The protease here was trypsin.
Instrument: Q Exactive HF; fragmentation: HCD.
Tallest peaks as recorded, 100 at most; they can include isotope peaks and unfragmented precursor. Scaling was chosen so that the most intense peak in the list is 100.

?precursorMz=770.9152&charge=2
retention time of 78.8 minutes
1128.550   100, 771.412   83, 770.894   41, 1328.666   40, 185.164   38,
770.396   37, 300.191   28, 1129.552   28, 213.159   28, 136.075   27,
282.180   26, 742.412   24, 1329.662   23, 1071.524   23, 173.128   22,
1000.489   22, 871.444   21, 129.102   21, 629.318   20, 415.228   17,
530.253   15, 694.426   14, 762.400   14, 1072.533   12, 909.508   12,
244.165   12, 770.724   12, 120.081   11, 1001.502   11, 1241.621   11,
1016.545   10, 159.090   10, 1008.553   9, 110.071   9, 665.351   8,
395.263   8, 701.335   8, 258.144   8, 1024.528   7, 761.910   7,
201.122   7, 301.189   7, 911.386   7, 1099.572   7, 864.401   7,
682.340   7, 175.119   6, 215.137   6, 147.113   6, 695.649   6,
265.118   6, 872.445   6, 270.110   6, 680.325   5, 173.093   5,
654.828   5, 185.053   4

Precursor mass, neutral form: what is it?
Evaluating 2 × (m/z − 1.00728) gives 1539.816 Da.

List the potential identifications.
LVSIGAEEIVDGNPK (99%)

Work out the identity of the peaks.
y1 +K	147.113
y2 +P	244.165
y4 +GN	415.228
y5 +D	530.253
y6 +V	629.318
y7 +I	742.412
y8 +E	871.444
y9 +E	1000.489
y10 +A	1071.524
y11 +G	1128.550
y12 +I	1241.621
y13 +S	1328.666
b2 +LV	213.159
b3 +S	300.191
y1-H2O	129.102
b3-H2O	282.180
b4-H2O	395.263
a2	185.164
prec-H2O^2	761.910
prec-NH3^2	762.400
int SI-CO	173.128
int SI	201.122
int SIG	258.144
y8 isotope	872.445
y10 isotope	1072.533
y11 isotope	1129.552
y13 isotope	1329.662

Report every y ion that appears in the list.
y1, y2, y4, y5, y6, y7, y8, y9, y10, y11, y12 and y13.

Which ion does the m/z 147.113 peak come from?
mz=147.113; ion=y1; description=the last residue (K), charge 1+

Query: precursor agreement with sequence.
Error in ppm: +0.9 (calculated m/z 770.9145).